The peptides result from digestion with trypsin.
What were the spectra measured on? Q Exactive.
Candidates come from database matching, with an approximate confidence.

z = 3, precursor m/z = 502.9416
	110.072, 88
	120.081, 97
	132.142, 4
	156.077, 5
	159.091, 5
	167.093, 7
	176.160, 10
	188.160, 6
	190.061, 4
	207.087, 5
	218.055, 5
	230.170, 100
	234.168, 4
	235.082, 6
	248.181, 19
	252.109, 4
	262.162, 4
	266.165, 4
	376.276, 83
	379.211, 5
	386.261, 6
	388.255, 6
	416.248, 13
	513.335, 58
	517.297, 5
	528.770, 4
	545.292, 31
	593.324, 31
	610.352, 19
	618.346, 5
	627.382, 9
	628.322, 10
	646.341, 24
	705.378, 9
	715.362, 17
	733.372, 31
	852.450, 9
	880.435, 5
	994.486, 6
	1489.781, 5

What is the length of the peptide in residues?
Residue count: 8.

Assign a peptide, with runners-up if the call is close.
[+229.1629]-WETSFNHK[+229.1629] (0.99)

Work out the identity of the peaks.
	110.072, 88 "immonium H"
	120.081, 97 "immonium F"
	132.142, 4 "unassigned"
	156.077, 5 "unassigned"
	159.091, 5 "immonium W"
	167.093, 7 "unassigned"
	176.160, 10 "unassigned"
	188.160, 6 "unassigned"
	190.061, 4 "unassigned"
	207.087, 5 "unassigned"
	218.055, 5 "unassigned"
	230.170, 100 "whole tag"
	234.168, 4 "unassigned"
	235.082, 6 "unassigned"
	248.181, 19 "unassigned"
	252.109, 4 "NH internal"
	262.162, 4 "unassigned"
	266.165, 4 "unassigned"
	376.276, 83 "y1"
	379.211, 5 "y4-NH3^2+"
	386.261, 6 "unassigned"
	388.255, 6 "a1"
	416.248, 13 "b1"
	513.335, 58 "y2"
	517.297, 5 "a2"
	528.770, 4 "unassigned"
	545.292, 31 "b2"
	593.324, 31 "unassigned"
	610.352, 19 "y3-NH3"
	618.346, 5 "a3"
	627.382, 9 "y3"
	628.322, 10 "b3-H2O"
	646.341, 24 "b3"
	705.378, 9 "a4"
	715.362, 17 "b4-H2O"
	733.372, 31 "b4"
	852.450, 9 "a5"
	880.435, 5 "b5"
	994.486, 6 "b6"
	1489.781, 5 "unassigned"